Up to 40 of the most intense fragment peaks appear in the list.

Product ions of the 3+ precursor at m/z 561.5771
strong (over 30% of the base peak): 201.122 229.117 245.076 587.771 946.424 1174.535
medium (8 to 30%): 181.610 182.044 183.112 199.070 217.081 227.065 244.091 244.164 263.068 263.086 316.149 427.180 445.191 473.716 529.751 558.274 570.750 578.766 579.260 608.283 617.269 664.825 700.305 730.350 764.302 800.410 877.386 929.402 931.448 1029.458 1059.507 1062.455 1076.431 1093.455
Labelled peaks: y2 +ED 263.09, b2 +LD 229.12, b3 +S 316.15, b4 +E 445.19, b5 +L 558.27, b7 +KN 800.41, b8 +M 931.45, b9 +Q 1059.51, b10 +D 1174.54, b10^2 587.77, y2-H2O 245.08, b4-H2O 427.18, b10-H2O^2 578.77, b10-NH3^2 579.26, a2 201.12, internal SE-H2O 199.07, internal SE 217.08, internal QD 244.09, internal DM[Oxidation] 263.07
Leading candidate: LDSELKNMQDM[Oxidation]VED (99%)
Molecular formula: C67H111N17O29S2 | Precursor error: -4.8 ppm | Cleavages seen: 9 of 13 | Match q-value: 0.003 | Protein: Keratin, type II cytoskeletal 1 (KRT1, P04264) | Protein positions: 252-265 | Species: Homo sapiens | Termini: one end was not made by the enzyme | Stretches of unproven order: L1-D2, K6-N7, M11-V12, E13-D14

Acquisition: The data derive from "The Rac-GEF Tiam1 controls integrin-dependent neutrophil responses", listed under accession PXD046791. Sample species: Mus musculus. The sample: material: neutrophils; treatment: fMLP; bait GST-Rac1-G15A; extract: GST-Rac1-G15A pull-down, high-pH reversed-phase fractions. Protease: trypsin. The peptide ions were fragmented by HCD; the mass spectrometer was Orbitrap Fusion Lumos.